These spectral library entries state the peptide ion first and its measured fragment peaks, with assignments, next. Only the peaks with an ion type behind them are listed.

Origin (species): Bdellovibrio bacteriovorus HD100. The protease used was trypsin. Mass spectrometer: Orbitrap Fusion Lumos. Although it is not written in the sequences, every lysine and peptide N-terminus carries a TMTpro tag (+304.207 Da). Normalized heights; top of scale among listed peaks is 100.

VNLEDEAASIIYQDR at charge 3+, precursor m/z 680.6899
175.119 24 y1
227.066 11 internal ED-H2O
245.076 45 internal ED
290.145 10 y2
305.215 10 intact tag
316.113 7 internal DEA
358.161 9 internal LED
401.178 7 y3-NH3
404.282 35 b1
418.203 17 y3
490.333 5 a2
518.325 100 b2
564.238 11 y4-NH3
581.267 59 y4
631.409 81 b3
694.350 89 y5
732.458 5 a4
760.451 73 b4
807.434 26 y6
875.478 60 b5
894.465 58 y7
965.504 36 y8
1004.519 25 b6
1036.541 14 y9
1075.559 6 b7
1280.607 5 y11
1281.611 5 y11 iso1
Est. probability: 99%

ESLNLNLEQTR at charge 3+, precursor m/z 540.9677
175.119 11 y1
200.139 10 internal LN-CO
228.134 12 internal LN
259.140 6 y2-NH3
276.168 8 y2
305.215 4 intact tag
386.215 4 y3-H2O
387.199 6 y3-NH3
404.225 40 y3
406.265 4 a1
434.258 33 b1
493.294 10 a2
503.279 27 b2-H2O
515.256 8 y4-H2O
516.245 3 y4-NH3
521.290 100 b2
533.268 55 y4
606.378 14 a3
616.364 10 b3-H2O
629.329 2 y5-NH3
634.374 55 b3
646.352 52 y5
720.423 13 a4
743.367 23 y6-NH3
748.417 93 b4
760.395 66 y6
856.450 7 y7-NH3
861.502 8 b5
873.479 18 y7
958.520 4 b6-NH3
970.496 6 y8-NH3
975.543 7 b6
987.520 6 y8
Est. probability: 99%

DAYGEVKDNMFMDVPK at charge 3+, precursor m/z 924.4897
305.214 7 intact tag
420.241 20 b1
451.319 12 y1
463.283 2 a2
491.278 8 b2
548.372 100 y2
626.343 3 a3
647.441 24 y3
654.341 10 b3
686.392 7 b7++
711.362 4 b4
743.903 16 b8++
762.467 8 y4
800.924 13 b9++
840.404 12 b5
866.445 11 b10++
893.505 8 y5
918.816 7 precursor-NH3+++
939.472 8 b6
1005.500 5 b12++
1040.574 6 y6
1054.508 3 b13-NH3++
1063.013 25 b13++
1112.547 8 b14++
1171.617 2 y7
1176.608 2 y15++
1177.116 3 y15++ iso1
1400.685 2 y9
1401.678 2 y9 iso1
1486.804 2 b8
2125.013 3 b13
2224.087 2 b14
Est. probability: 99%

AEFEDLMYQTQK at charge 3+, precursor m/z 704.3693
136.075 23 immonium Y
305.214 13 intact tag
376.252 6 b1
395.741 6 y4-H2O++
451.319 47 y1
505.294 20 b2
562.352 14 y2-NH3
579.378 20 y2
652.363 23 b3
663.402 5 y3-NH3
680.424 35 y3
781.405 12 b4
791.461 12 y4-NH3
808.479 6 y4
896.430 100 b5
1009.515 50 b6
1140.557 15 b7
Est. probability: 99%

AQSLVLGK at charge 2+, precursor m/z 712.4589
305.213 20 intact tag
348.255 11 a1
376.251 56 b1
451.319 30 y1
504.309 29 b2
508.340 72 y2
591.340 39 b3
621.424 74 y3
676.431 15 a4
686.415 15 b4-H2O
703.456 4 precursor-H2O++
703.945 12 precursor-NH3++
704.424 73 b4
720.491 43 y4
775.498 12 a5
803.492 100 b5
833.579 15 y5
916.575 51 b6
920.607 25 y6
973.598 10 b7
1048.659 18 y7
Est. probability: 99%